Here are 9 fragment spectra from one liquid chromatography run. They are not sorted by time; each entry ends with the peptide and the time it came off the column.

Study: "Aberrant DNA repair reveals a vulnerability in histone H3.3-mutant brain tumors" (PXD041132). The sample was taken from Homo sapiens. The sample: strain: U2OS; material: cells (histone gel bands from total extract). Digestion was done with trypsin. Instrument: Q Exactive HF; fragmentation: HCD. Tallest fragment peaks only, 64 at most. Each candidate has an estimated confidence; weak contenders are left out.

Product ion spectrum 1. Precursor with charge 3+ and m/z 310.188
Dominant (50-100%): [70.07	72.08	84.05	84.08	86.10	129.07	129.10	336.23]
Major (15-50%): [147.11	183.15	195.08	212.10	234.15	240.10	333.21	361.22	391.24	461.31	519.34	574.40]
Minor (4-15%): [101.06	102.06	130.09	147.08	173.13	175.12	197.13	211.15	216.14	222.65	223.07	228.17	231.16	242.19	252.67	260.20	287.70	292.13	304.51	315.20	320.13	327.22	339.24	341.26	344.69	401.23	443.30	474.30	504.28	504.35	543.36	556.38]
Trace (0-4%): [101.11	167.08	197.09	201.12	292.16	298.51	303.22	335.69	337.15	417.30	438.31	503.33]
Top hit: EQPLKVSK [99%]
Peak identities: 129.10 y1-H2O | 70.07 immonium P | 84.05 immonium E-H2O | 86.10 immonium L/I | 336.23 y6^2 | 72.08 immonium V | 84.08 immonium K-NH3 | 183.15 int(PL-CO) | 240.10 b2-H2O | 147.11 y1 | 234.15 y2 | 333.21 y3 | 461.31 y4 | 574.40 y5 | 102.06 a1 | 130.09 y1-NH3 | 327.22 y6-H2O^2 | 211.15 int(PL) | 222.65 y4-NH3^2 | 231.16 y4^2 | 287.70 y5^2 | 242.19 int(LK) | 216.14 y2-H2O | 304.51 p-NH3^3 | 443.30 y4-H2O | 315.20 y3-H2O | 341.26 int(LKV) | 339.24 int(PLK) | 228.17 int(KV) | 556.38 y5-H2O | 101.11 immonium K | 438.31 int(PLKV) | 337.15 b3-H2O
Elution time: 29.8 minutes

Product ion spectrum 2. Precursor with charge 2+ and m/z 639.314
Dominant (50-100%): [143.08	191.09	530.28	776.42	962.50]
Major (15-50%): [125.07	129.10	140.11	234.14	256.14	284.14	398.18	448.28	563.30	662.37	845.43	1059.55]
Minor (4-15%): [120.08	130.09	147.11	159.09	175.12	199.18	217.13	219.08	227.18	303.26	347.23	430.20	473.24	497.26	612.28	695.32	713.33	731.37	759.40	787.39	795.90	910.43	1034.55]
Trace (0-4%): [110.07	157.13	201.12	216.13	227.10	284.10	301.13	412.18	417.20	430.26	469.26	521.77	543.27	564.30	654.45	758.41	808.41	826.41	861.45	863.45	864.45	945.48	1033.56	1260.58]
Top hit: SMPWNVDTLSK [99%]
Peak identities: 530.28 y9^2 | 776.42 y7 | 962.50 y8 | 191.09 a2 | 1059.55 y9 | 256.14 int(PW-CO) | 284.14 int(PW) | 129.10 y1-H2O | 234.14 y2 | 563.30 y5 | 662.37 y6 | 398.18 int(PWN) | 448.28 y4 | 147.11 y1 | 612.28 int(PWNVD) | 219.08 b2 | 497.26 int(PWNV) | 159.09 immonium W | 473.24 y8-NH3^2 | 130.09 y1-NH3 | 713.33 int(PWNVDT) | 347.23 y3 | 759.40 y7-NH3 | 430.20 int(NVDT) | 521.77 y9-NH3^2 | 301.13 int(WN) | 216.13 y2-H2O | 758.41 y7-H2O | 201.12 int(LS)
Elution time: 53.9 minutes

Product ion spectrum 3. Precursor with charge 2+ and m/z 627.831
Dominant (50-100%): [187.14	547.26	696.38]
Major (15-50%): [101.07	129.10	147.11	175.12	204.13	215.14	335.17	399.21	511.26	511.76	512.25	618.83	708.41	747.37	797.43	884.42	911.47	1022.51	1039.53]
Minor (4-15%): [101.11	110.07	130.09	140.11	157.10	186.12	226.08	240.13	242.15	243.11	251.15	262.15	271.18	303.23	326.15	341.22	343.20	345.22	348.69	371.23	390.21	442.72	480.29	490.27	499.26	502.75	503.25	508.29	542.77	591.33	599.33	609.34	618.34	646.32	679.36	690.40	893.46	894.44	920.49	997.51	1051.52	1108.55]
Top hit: KEIHTVPDMGK [99%]
Peak identities: 547.26 y5 | 129.10 y1-H2O | 335.17 y3 | 204.13 y2 | 747.37 y7 | 708.41 b6 | 618.83 p-H2O^2 | 884.42 y8 | 147.11 y1 | 508.29 b4 | 240.13 b2-H2O | 690.40 b6-H2O | 646.32 y6 | 920.49 b8 | 442.72 y8^2 | 371.23 b3 | 130.09 y1-NH3 | 110.07 immonium H | 499.26 y9^2 | 186.12 y2-H2O | 609.34 b5 | 480.29 a4 | 1108.55 b10 | 997.51 y9 | 591.33 b5-H2O | 1051.52 b9 | 101.11 a1
Elution time: 34.0 minutes

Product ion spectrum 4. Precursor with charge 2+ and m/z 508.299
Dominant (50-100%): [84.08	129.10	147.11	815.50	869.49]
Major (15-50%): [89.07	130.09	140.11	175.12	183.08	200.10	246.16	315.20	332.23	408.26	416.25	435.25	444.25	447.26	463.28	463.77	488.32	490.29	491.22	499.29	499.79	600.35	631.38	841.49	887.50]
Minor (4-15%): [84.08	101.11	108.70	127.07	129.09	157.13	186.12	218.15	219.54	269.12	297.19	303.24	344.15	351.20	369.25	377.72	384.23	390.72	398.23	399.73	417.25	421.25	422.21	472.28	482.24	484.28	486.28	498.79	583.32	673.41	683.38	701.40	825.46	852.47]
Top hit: KSIRDTPAK [99%]
Peak identities: 84.08 immonium K-NH3 | 129.10 y1-H2O | 147.11 y1 | 869.49 b8 | 499.79 p-NH3^2 | 130.09 y1-NH3 | 887.50 y8 | 499.29 p-H2O^2 | 600.35 b5 | 841.49 a8 | 416.25 y4 | 435.25 b8^2 | 315.20 y3 | 444.25 y8^2 | 701.40 b6 | 399.73 b7^2 | 390.72 b7-H2O^2 | 683.38 b6-H2O | 218.15 y2 | 101.11 a1 | 351.20 b6^2 | 583.32 b5-NH3 | 297.19 y3-H2O
Elution time: 25.2 minutes

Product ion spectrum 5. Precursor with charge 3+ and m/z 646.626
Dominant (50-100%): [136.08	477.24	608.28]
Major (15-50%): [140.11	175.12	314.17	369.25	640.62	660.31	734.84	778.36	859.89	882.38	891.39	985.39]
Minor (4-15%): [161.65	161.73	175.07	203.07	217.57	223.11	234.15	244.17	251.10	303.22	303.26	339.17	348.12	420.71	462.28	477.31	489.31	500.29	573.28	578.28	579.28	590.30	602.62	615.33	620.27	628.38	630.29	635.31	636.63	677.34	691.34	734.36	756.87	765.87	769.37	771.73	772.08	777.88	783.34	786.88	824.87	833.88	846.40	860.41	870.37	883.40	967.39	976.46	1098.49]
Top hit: DSYSSSRSDLYSSGRDR [99%]
Peak identities: 608.28 y16^3 | 136.08 immonium Y | 477.24 y8^2 | 778.36 y14-NH3^2 | 985.39 b9 | 640.62 p-H2O^3 | 175.12 y1 | 882.38 b16^2 | 734.84 y13-NH3^2 | 859.89 y15-NH3^2 | 660.31 y6-NH3 | 1098.49 b10 | 777.88 y14-H2O^2 | 175.07 a2 | 579.28 y15^3 | 223.11 int(SY-CO) | 691.34 y12-NH3^2 | 348.12 b3-H2O | 203.07 b2 | 677.34 y6 | 578.28 y10^2 | 573.28 y5-NH3 | 786.88 y14^2 | 870.37 b8 | 967.39 b9-H2O | 590.30 y5 | 339.17 y6^2 | 251.10 int(SY) | 734.36 y13-H2O^2 | 783.34 b7 | 824.87 b15^2 | 420.71 y7^2
Elution time: 33.7 minutes

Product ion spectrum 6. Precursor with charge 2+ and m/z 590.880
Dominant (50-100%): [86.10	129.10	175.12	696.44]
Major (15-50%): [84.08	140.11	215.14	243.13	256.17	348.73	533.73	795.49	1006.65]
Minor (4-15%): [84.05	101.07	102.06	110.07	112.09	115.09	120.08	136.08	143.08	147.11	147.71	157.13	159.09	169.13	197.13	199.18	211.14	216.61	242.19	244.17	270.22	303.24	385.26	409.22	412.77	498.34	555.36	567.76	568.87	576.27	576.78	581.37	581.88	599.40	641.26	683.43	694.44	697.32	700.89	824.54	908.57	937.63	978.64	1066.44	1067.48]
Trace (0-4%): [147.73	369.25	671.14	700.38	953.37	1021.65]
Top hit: AALLTGRLPIR [99%]
Peak identities: 86.10 immonium L/I | 175.12 y1 | 795.49 y7-NH3 | 256.17 b3 | 1006.65 b10 | 978.64 a10 | 694.44 y6-NH3 | 908.57 y8-NH3 | 581.88 p-H2O^2 | 683.43 b7 | 115.09 a2 | 385.26 y3 | 498.34 y4 | 143.08 b2 | 555.36 y10^2 | 112.09 immonium R-NH3 | 369.25 b4 | 1021.65 y9-NH3
Elution time: 51.9 minutes

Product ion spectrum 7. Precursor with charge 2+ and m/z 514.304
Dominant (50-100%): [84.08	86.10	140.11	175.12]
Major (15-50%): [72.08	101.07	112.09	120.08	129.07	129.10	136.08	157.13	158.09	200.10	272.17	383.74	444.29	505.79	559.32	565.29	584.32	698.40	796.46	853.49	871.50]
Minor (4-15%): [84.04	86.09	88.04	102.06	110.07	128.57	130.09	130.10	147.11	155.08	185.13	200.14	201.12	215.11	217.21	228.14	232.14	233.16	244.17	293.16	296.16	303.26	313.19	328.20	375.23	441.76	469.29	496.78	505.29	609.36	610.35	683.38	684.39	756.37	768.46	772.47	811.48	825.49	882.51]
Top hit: GAALRDVLGR [99%]
Peak identities: 86.10 immonium L/I | 175.12 y1 | 72.08 immonium V | 584.32 b6 | 444.29 y4 | 559.32 y5 | 101.07 a2 | 698.40 y6-NH3 | 796.46 b8 | 158.09 y1-NH3 | 200.10 b3 | 129.07 b2 | 157.13 int(AL-CO) | 853.49 b9 | 505.79 p-NH3^2 | 112.09 immonium R-NH3 | 88.04 immonium D | 215.11 y2-NH3 | 683.38 b7 | 811.48 y7-NH3 | 441.76 y8-NH3^2 | 232.14 y2 | 469.29 b5 | 185.13 int(AL) | 328.20 y3-NH3 | 313.19 b4
Elution time: 44.1 minutes

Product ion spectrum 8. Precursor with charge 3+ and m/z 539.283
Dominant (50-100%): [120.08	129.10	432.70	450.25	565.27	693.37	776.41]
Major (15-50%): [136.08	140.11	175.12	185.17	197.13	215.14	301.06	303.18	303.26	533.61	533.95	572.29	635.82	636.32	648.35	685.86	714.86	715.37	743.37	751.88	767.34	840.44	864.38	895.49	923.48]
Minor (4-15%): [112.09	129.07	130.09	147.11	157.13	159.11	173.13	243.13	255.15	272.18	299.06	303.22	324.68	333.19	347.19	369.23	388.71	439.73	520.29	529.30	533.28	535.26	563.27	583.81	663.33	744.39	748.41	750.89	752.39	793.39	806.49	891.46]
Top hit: LSRYQQFKDFQR [99%]
Peak identities: 565.27 y4 | 693.37 y5 | 120.08 immonium F | 776.41 b6 | 450.25 y3 | 175.12 y1 | 840.44 y6 | 751.88 y11^2 | 648.35 b5 | 743.37 y11-NH3^2 | 533.95 p-NH3^3 isotope | 923.48 b7 | 533.61 p-NH3^3 | 895.49 a7 | 303.18 y2 | 136.08 immonium Y | 533.28 p-H2O^3 | 583.81 b9^2 | 520.29 b4 | 112.09 immonium R-NH3 | 347.19 y5^2 | 535.26 int(SRYQ) | 748.41 a6 | 173.13 a2 | 324.68 b5^2 | 388.71 b6^2
Elution time: 41.6 minutes

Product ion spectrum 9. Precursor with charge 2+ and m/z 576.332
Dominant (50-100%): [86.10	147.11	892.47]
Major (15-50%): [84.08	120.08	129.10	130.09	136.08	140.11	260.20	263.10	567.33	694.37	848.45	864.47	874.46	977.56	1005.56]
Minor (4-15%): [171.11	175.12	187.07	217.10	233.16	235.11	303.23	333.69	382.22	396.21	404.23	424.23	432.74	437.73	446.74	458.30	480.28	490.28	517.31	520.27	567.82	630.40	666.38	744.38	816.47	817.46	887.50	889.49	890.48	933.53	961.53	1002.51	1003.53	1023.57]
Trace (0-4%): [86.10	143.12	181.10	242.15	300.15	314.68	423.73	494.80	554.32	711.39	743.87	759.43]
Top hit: YGIRGFPTIK [98%]
Peak identities: 86.10 immonium L/I | 147.11 y1 | 892.47 b8 | 874.46 b8-H2O | 129.10 y1-H2O | 130.09 y1-NH3 | 84.08 immonium K-NH3 | 977.56 a9 | 120.08 immonium F | 694.37 b6 | 260.20 y2 | 1005.56 b9 | 864.47 a8 | 136.08 immonium Y | 567.33 p-H2O^2 | 567.82 p-NH3^2 | 666.38 a6 | 437.73 b8-H2O^2 | 458.30 y4 | 396.21 b7^2 | 446.74 b8^2 | 490.28 b4 | 171.11 int(GI) | 494.80 y9^2 | 143.12 int(GI-CO)
Further peaks fit a co-eluting peptide: FDAGELITQR (2+), giving 175.12 y1 | 263.10 b2 | 404.23 y3 | 517.31 y4 | 630.40 y5 | 759.43 y6 | 887.50 y8
Elution time: 50.6 minutes